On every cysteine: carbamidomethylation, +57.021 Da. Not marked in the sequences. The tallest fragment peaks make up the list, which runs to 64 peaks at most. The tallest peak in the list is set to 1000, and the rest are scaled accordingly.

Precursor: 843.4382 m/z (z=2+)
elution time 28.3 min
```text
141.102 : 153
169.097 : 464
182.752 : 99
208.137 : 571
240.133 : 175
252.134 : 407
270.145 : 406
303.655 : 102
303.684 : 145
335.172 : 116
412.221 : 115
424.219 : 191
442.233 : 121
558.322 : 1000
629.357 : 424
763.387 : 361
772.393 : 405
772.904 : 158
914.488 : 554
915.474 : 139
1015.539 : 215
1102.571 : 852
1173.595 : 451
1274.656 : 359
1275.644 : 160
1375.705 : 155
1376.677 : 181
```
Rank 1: AAPATTASTAS[Formyl]VAPASGVK
Confidence: medium
Lower-ranked matches: AAPATTAST[Formyl]ASVAPASGVK [very low]
Peak assignments for the first candidate: internal AP-CO = 141.102, internal AP = 169.097, b3 = 240.133, internal PAT-H2O = 252.134, internal PAT = 270.145, b5 = 412.221, y6 = 558.322, y7 = 629.357, y17-H2O++ = 763.387, b9 = 772.393, y10 = 914.488, y11 = 1015.539, y12 = 1102.571, y13 = 1173.595, y14 = 1274.656, y15 = 1375.705

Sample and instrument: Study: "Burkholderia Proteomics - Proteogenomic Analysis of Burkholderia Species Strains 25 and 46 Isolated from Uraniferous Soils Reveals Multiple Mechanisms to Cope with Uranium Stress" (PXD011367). Biological source: Burkholderia sp. H5.7(2011). Recorded for this sample: strain: SRS-46; genome: SAMN08567954; material: cells; treatment: untreated (no uranium); dose: 0 µM uranium; time: 1 day; medium: 4 M medium with 0.04% yeast extract. Proteolysis was carried out with trypsin. Tandem mass spectra were obtained on Q Exactive.